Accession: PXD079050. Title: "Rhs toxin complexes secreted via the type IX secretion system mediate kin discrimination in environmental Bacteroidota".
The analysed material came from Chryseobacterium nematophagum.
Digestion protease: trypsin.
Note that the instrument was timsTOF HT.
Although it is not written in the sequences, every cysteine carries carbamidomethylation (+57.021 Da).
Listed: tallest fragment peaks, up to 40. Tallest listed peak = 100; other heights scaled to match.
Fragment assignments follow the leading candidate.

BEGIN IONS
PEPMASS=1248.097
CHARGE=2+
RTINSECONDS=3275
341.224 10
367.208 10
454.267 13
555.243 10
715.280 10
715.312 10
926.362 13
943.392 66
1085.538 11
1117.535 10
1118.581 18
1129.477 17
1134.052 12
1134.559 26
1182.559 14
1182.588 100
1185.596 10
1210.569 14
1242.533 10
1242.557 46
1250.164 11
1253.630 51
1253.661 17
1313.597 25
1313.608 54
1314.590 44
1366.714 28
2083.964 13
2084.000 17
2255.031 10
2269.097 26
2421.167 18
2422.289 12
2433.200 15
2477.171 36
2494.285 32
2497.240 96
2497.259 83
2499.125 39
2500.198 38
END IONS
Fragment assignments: y10+ = 1182.588, b8+ = 943.392, y11+ = 1253.630, b10+ = 1242.557, y12+ = 1366.714, y19++ 13C = 1134.559, b11+ = 1313.597, b9+ = 1129.477, y20-NH3++ = 1182.559, b8-NH3+ = 926.362, y19++ = 1134.052, y9+ = 1085.538, b6+ = 715.280, PTQCEV internal = 715.312
Sequence: NNPTQCEVWIAPPSLYLM[+15.9949]M[+15.9949]AK (confidence 0.90)
PTMs: oxidation on M18 and oxidation on M19; Bond coverage: 7 of 20; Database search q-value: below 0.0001; From protein: Triosephosphate isomerase (tpiA, A0A3M7L7U7); Organism: Chryseobacterium nematophagum; Precursor neutral mass: 2494.179 Da; Residues whose order the peaks leave open: P3-C6, E7-V8, P13-K21